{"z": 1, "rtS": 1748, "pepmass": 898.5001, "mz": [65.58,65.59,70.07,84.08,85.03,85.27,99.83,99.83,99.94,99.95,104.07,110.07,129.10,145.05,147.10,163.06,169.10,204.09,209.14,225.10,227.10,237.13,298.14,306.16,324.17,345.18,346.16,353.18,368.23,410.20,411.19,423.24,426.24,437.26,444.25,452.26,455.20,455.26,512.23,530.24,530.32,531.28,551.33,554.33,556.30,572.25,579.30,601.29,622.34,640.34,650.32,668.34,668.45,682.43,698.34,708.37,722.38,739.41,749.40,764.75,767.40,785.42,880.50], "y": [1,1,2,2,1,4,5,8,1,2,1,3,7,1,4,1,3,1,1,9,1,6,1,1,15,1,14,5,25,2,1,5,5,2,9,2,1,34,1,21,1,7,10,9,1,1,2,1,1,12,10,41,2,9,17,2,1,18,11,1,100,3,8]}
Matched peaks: 368.23 -> y(3), 455.26 -> y(4), 554.33 -> y(5), 682.43 -> y(6), 345.18 -> b(3), 444.25 -> b(4), 531.28 -> b(5), 668.34 -> b(6), 767.40 -> b(7), 426.24 -> b(4)-H2O, 650.32 -> b(6)-H2O, 749.40 -> b(7)-H2O, 640.34 -> a(6), 739.41 -> a(7), 880.50 -> p-H2O, 209.14 -> internal HV-CO, 225.10 -> internal SH, 237.13 -> internal HV, 306.16 -> internal VSH-H2O, 324.17 -> internal VSH, 423.24 -> internal VSHV, 452.26 -> internal KVSH, 84.08 -> imm. K-NH3, 110.07 -> imm. H
Rank 1: SEKVSHVL
Probability correct: 0.99
Alternatives: none
Chemical formula: C39H67N11O13 | Mass error: +0.9 ppm | Explained intensity: 71% | Bonds covered: 6 of 7 | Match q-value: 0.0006 | Organism: Homo sapiens | Residues the ladder does not order: S1-E2

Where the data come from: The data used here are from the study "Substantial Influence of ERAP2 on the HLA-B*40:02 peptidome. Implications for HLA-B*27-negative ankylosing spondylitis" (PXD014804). Organism(s): Homo sapiens. Sample conditions: strain: HMy2.C1R transfected with HLA-B*40:02; material: B lymphoblastoid cells; extract: HLA class I-bound peptides (W6/32 immunoaffinity, acid elution). The peptides were analyzed without enzymatic digestion. Spectra from Q Exactive, fragmentation method HCD.